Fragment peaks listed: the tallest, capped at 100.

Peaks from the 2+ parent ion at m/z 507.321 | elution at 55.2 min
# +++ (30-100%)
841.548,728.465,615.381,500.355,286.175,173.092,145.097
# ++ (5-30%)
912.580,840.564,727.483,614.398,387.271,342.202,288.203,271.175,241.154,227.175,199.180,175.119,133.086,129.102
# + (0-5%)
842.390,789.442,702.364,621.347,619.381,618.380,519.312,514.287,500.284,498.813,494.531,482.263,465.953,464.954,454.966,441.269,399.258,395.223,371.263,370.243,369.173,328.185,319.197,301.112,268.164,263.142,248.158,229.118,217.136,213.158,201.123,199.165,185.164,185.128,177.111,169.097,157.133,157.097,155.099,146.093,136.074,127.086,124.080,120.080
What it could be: {"TALLN[Deamidated]IVLR": "firm"}
PTMs: deamidation on N5; Formula: C46H84N12O13; Monoisotopic mass: 1012.6281 Da; Source protein: BTB/POZ domain-containing protein 9 (BTBD9, Q96Q07); Location: 184-192; Measured neutral mass: 1012.627 Da
What each peak is:
mz,ion
145.097,a2+
157.133,int. AL-CO
173.092,b2+
175.119,y1+
185.128,int. AL
185.164,int. IV-CO
199.180,int. LL-CO
201.123,int. LN[Deamidated]-CO
213.158,int. IV
227.175,int. LL
229.118,int. LN[Deamidated]
268.164,b3-H2O+
271.175,y2-NH3+
286.175,b3+
288.203,y2+
328.185,int. N[Deamidated]IV
342.202,int. LLN[Deamidated]
370.243,y3-NH3+
371.263,a4+
387.271,y3+
399.258,b4+
441.269,int. LN[Deamidated]IV
500.355,y4+
514.287,b5+
615.381,y5+
728.465,y6+
841.548,y7+
912.580,y8+

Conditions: Sample species: Homo sapiens. Digestion protease: trypsin. The spectra were recorded with HCD fragmentation.